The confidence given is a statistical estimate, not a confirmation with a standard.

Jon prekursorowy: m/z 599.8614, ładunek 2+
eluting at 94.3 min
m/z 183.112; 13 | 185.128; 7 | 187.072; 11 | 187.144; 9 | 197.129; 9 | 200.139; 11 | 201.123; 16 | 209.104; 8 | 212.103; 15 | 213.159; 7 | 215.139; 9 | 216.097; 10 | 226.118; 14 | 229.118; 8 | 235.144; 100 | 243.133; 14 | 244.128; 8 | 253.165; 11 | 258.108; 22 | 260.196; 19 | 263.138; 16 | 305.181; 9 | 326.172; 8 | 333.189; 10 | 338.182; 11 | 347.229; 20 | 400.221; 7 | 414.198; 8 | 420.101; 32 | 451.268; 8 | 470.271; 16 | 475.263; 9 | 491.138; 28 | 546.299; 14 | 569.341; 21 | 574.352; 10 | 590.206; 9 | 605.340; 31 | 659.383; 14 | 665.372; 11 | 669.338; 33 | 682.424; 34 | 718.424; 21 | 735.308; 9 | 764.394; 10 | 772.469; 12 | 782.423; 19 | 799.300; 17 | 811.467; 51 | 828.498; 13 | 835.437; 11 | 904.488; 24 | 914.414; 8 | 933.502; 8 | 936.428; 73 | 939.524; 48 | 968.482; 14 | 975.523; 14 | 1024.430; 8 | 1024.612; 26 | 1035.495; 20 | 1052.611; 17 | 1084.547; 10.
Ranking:
1. IRAEVIEQLK | 0.99
Calculated mass: 1197.7081 Da; Explained intensity: 22%; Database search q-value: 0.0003; Precursor neutral mass: 1197.708 Da
Ions assigned:
b7 811.47
b8 939.52
b6 682.42
a9 1024.61
b5 569.34
y2 260.20
b9 1052.61
b4 470.27
b2-NH3 253.17
Probably co-isolated: HAGEEM[Oxidation]QPGALLAAAGTR [z=3] - b2 209.10, y3 333.19, y5 475.26, y6 546.30, y7 659.38, y8 772.47, b7 799.30

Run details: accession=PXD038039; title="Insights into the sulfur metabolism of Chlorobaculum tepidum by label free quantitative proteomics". The sample under study is from Chlorobaculum tepidum TLS. Experimental condition: material: whole cell lysate; time: 20 hours post incubation. Enzyme used for proteolysis: trypsin. Fragmentation method: HCD.